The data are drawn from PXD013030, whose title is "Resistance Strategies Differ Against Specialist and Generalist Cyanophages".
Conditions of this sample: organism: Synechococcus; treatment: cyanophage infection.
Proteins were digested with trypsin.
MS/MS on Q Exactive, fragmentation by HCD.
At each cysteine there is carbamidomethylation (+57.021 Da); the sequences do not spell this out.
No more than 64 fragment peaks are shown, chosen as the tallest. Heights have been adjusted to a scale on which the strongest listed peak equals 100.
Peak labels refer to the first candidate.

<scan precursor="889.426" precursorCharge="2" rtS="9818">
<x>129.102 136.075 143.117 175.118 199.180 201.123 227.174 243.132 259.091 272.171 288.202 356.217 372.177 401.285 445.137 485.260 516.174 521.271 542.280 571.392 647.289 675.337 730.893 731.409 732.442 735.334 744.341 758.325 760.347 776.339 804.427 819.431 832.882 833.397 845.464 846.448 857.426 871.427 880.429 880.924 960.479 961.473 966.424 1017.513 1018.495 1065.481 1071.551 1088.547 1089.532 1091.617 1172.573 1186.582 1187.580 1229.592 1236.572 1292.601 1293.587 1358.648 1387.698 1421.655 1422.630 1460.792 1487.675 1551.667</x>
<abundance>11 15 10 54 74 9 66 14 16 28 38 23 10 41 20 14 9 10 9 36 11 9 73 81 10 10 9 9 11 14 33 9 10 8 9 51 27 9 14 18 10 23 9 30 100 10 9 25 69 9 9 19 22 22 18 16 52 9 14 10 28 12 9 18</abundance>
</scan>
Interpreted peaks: 175.12 y(1) +R, 288.20 y(2) +L, 401.29 y(3) +L, 571.39 y(5) +GL, 846.45 y(7) +N[Deamidated]C, 961.47 y(8) +D, 1018.50 y(9) +G, 1089.53 y(10) +A, 1236.57 y(11) +M[Oxidation], 1293.59 y(12) +G, 1422.63 y(13) +E, 1551.67 y(14) +E, 776.34 y(14)++, 832.88 y(15)++ +L, 227.17 b(2) +LL, 356.22 b(3) +E, 485.26 b(4) +E, 542.28 b(5) +G, 760.35 b(7) +M[Oxidation]A, 1172.57 y(11)-CH4SO, 1229.59 y(12)-CH4SO, 1487.68 y(14)-CH4SO, 744.34 y(14)-CH4SO++, 199.18 a(2), 857.43 precursor-CH4SO++, 243.13 int LE, 259.09 int EE, 372.18 int LEE
Top hit: LLEEGM[Oxidation]AGDN[Deamidated]CGLLLR
Assignment confidence: very high, 99%
Other contenders: none close
Modifications: oxidation on M6 and deamidation on N10; Chemical formula: C73H124N20O27S2; Cleavages seen: 13 of 15; Order not shown by the fragments: N10-C11, G12-L13